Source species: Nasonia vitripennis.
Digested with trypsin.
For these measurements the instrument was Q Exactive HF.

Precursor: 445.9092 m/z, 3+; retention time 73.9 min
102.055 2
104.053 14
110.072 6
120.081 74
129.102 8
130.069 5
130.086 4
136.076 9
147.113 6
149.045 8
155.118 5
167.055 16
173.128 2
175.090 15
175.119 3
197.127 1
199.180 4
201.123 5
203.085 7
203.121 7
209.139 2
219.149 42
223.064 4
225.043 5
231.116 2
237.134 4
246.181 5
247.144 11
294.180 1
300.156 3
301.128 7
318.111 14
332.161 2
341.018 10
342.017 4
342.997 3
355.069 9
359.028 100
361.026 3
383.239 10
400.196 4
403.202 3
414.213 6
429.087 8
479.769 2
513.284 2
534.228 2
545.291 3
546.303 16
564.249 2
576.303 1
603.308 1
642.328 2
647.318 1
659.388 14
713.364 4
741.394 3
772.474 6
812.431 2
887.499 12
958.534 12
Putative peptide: FVMADILYHVK
How sure: 0.99
Modifications: none; Monoisotopic mass: 1334.7057 Da; Bonds covered: 9 of 10; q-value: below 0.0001; Precursor neutral mass: 1334.706 Da
Annotated peaks:
m/z 104.053: immonium M
m/z 110.072: immonium H
m/z 120.081: immonium F
m/z 129.102: y1-H2O
m/z 130.086: y1-NH3
m/z 136.076: immonium Y
m/z 147.113: y1
m/z 175.090: internal-MA-CO
m/z 203.085: internal-MA
m/z 203.121: internal-VM-CO
m/z 209.139: internal-HV-CO
m/z 219.149: a2
m/z 231.116: internal-VM
m/z 237.134: internal-HV
m/z 246.181: y2
m/z 247.144: b2
m/z 300.156: internal-ADI
m/z 301.128: internal-YH
m/z 318.111: internal-MAD
m/z 383.239: y3
m/z 400.196: internal-YHV
m/z 414.213: internal-LYH
m/z 479.769: y8²⁺
m/z 513.284: internal-LYHV
m/z 545.291: y9²⁺
m/z 546.303: y4
m/z 564.249: b5
m/z 659.388: y5
m/z 772.474: y6
m/z 887.499: y7
m/z 958.534: y8